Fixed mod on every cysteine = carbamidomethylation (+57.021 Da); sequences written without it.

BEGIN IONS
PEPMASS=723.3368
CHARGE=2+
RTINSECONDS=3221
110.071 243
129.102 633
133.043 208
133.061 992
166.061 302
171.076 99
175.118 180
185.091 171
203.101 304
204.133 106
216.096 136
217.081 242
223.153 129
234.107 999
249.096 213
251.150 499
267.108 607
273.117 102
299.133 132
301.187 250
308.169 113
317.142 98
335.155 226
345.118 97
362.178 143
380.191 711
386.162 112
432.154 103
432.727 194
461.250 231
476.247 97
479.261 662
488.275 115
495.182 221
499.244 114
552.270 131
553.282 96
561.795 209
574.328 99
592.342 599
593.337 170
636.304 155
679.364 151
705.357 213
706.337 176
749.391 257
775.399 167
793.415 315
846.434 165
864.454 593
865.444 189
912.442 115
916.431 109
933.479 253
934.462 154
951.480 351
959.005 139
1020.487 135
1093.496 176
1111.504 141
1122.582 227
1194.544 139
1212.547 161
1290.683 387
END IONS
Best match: EHLVISNASCTTN
Match probability: 99%
PTMs: only the fixed ones | Chemical formula: C58H96N18O23S | Error: -1.8 ppm | Bond coverage: 11 of 12 | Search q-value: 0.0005 | Neutral mass: 1444.659 Da | Stretches of unproven order: E1-H2
Explained peaks: 110.071 (imm(H)), 133.043 (imm(C(cam))), 133.061 (y1), 185.091 (int(TT-H2O)), 203.101 (int(TT)), 216.096 (y2-H2O), 217.081 (y2-NH3), 223.153 (int(HL-CO)), 234.107 (y2), 249.096 (b2-H2O), 251.150 (int(HL)), 267.108 (b2), 273.117 (int(SNA)), 317.142 (y3-H2O), 335.155 (y3), 362.178 (b3-H2O), 380.191 (b3), 432.727 (b8^2), 461.250 (b4-H2O), 476.247 (b9^2), 479.261 (b4), 495.182 (y4), 574.328 (b5-H2O), 592.342 (b5), 679.364 (b6), 775.399 (b7-H2O), 793.415 (b7), 846.434 (b8-H2O), 864.454 (b8), 933.479 (b9-H2O), 934.462 (b9-NH3), 951.480 (b9), 1093.496 (b10-H2O), 1111.504 (b10), 1194.544 (b11-H2O), 1212.547 (b11)

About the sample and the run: Proteins were digested with trypsin. Instrument: Orbitrap Exploris 480, HCD.